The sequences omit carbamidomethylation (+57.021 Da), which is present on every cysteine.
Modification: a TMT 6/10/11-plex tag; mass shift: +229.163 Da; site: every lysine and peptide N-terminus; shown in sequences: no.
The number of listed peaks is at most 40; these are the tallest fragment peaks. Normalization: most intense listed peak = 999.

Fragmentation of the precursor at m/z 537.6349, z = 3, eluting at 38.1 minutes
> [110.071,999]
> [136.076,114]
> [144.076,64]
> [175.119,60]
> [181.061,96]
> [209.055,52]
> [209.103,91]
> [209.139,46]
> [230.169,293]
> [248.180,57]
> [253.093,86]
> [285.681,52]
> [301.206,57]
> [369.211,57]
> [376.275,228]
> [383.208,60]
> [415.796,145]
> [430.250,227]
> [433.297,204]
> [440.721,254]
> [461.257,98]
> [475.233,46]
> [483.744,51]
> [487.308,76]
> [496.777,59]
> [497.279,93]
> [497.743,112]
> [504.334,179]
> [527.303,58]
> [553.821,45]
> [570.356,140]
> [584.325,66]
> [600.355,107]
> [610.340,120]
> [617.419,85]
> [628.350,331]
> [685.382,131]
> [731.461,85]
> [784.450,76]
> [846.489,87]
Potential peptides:
* AEPTHDNLQK (confidence 99%)
PTMs: only the fixed ones
Molecular formula: C64[13C]8H117N17[15N]2O22
Calculated mass: 1609.8830 Da
Precursor error: -0.1 ppm
Backbone bonds with an ion: 9 of 9
Protein: [Pyruvate dehydrogenase (acetyl-transferring)] kinase, mitochondrial (Pdk, P91622)
Residues: 102-111
Organism: Drosophila melanogaster
Neutral mass: 1609.883 Da
Residues the ladder does not order: none
Assigned peaks: 110.071 -> immonium H | 628.350 -> b4+ | 230.169 -> intact tag | 440.721 -> b6++ | 376.275 -> y1+ | 430.250 -> b2+ | 504.334 -> y2+ | 610.340 -> b4-H2O+ | 497.743 -> b7++ | 600.355 -> a4+ | 846.489 -> y5+ | 253.093 -> int. HD | 731.461 -> y4+ | 617.419 -> y3+ | 487.308 -> y2-NH3+ | 383.208 -> b5++ | 527.303 -> b3+ | 301.206 -> b1+

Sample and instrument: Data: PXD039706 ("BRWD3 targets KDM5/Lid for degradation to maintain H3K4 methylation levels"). The sample under study is from Drosophila melanogaster. Experimental condition: material: embryos; time: 18-24 h after egg laying; extract: anti-HA immunoprecipitation; mixed conditions: BRWD3-HA IP and Oregon-R control IP, 3 replicates each. The peptides result from digestion with trypsin. The measurements used Orbitrap Fusion as the mass spectrometer and HCD for fragmentation.